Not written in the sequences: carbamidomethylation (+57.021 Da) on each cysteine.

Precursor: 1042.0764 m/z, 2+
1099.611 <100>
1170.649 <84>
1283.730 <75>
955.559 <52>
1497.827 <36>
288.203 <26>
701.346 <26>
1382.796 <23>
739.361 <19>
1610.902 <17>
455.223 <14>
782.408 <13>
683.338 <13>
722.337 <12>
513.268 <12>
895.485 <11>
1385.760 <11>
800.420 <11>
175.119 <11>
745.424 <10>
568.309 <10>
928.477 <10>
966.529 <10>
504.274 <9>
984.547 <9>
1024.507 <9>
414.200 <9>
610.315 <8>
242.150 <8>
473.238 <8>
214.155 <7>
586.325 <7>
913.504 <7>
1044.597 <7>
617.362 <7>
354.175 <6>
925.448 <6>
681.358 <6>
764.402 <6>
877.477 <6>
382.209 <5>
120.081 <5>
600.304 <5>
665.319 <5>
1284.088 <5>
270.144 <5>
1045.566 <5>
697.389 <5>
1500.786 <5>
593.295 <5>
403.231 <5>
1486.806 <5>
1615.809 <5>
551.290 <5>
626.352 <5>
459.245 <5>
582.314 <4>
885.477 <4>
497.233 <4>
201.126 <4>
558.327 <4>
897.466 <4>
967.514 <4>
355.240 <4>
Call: TSVGGALDVLAGSPIQLTDLR (confidence 0.99)
Chemical formula: C90H155N25O31
Monoisotopic mass: 2082.1321 Da
Precursor mass error: +3.0 ppm
Explained intensity: 73%
Backbone bonds with an ion: 13 of 20
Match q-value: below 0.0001
Precursor neutral mass: 2082.138 Da
Peaks accounted for: y1 175.119, int(IQ-CO) 214.155, int(IQ) 242.150, b3-H2O 270.144, y2 288.203, y3 403.231, b6-H2O 455.223, b6 473.238, y4 504.274, a7 558.327, b7-H2O 568.309, b7 586.325, y5 617.362, b8-H2O 683.338, b8 701.346, y6 745.424, b9-H2O 782.408, b9 800.420, b10-H2O 895.485, b10 913.504, y8 955.559, b11-H2O 966.529, b11 984.547, y10 1099.611, y11 1170.649, y12 1283.730, y13 1382.796, y14 1497.827, y15 1610.902

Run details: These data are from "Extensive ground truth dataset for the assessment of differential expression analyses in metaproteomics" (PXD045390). Enzyme: trypsin. The instrument in this experiment was Orbitrap Exploris 480; ions were fragmented by HCD.